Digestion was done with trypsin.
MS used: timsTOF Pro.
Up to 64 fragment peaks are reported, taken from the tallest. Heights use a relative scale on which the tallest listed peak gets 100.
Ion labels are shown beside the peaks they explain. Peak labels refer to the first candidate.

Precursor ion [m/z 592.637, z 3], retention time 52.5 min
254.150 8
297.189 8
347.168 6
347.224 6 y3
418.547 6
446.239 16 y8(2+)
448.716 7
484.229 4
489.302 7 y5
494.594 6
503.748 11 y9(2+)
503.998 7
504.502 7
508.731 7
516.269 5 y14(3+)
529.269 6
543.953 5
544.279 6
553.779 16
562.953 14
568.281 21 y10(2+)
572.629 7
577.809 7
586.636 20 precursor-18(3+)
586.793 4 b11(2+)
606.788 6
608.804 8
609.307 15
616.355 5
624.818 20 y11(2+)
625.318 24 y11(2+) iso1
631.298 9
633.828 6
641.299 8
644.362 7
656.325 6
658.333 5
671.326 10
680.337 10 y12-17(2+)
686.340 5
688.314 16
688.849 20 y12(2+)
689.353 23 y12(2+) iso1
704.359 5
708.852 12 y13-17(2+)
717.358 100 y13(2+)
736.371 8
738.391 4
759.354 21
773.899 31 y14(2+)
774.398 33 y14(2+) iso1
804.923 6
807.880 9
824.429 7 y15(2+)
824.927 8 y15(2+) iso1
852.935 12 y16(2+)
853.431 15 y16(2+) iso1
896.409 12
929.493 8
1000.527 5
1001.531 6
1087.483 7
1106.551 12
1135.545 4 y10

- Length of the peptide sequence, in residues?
  The peptide has 17 residues.

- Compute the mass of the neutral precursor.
  Taking the proton mass 1.00728 off the m/z and then multiplying by 3 gives 1774.889 Da.

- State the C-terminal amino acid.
  It is lysine (K).

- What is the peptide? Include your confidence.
  AGTLGQLEDMRDAALSK
Posterior probability: 99%
Next best: -
Probable second peptide in the scan: FLVHFIGDAHQPLHAGFHGDR [z=4] - y3 347.168, y4 484.229, y5 631.298, b5 644.362, y6 688.314, y7 759.354, y8 896.409, b8 929.493, b9 1000.527, y10 1106.551